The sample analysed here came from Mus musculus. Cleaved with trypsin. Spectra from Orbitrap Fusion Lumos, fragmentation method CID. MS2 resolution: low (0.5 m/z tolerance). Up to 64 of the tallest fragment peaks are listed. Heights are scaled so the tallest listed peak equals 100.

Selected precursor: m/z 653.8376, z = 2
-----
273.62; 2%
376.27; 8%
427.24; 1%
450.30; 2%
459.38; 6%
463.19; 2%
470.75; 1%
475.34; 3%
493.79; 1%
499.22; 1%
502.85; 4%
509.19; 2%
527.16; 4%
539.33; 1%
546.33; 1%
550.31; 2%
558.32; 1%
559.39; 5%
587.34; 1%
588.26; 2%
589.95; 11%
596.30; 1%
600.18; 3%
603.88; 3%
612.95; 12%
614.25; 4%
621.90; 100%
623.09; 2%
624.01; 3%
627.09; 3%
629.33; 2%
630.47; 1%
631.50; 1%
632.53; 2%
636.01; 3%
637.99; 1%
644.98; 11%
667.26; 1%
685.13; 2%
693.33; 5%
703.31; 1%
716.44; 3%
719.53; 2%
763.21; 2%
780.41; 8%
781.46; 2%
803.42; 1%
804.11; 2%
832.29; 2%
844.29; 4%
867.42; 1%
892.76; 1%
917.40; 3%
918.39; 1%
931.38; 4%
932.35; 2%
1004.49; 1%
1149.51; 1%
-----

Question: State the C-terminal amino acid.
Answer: K (lysine).

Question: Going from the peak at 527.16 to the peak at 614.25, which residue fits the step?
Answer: The difference is 87.09, which corresponds to serine (S), residue mass 87.03.

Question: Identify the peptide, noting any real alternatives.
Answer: [Acetyl]-M[Oxidation]LSHSAM[Oxidation]VK[TMT6plex] (99%)

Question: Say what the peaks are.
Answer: 376.27 (y1), 459.38 (y6^2), 475.34 (y2), 502.85 (y7^2), 509.19 (b4-H2O), 527.16 (b4), 559.39 (y8^2), 614.25 (b5), 644.98 (p-H2O^2), 693.33 (y4), 780.41 (y5), 781.46 (y5+i), 917.40 (y6), 918.39 (y6+i), 931.38 (b8), 932.35 (b8+i)

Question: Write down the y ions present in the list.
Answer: y1, y2, y4, y5, y6, y7 and y8.

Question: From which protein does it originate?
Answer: Myozenin-2 (Myoz2, Q9JJW5), residues 1 to 9.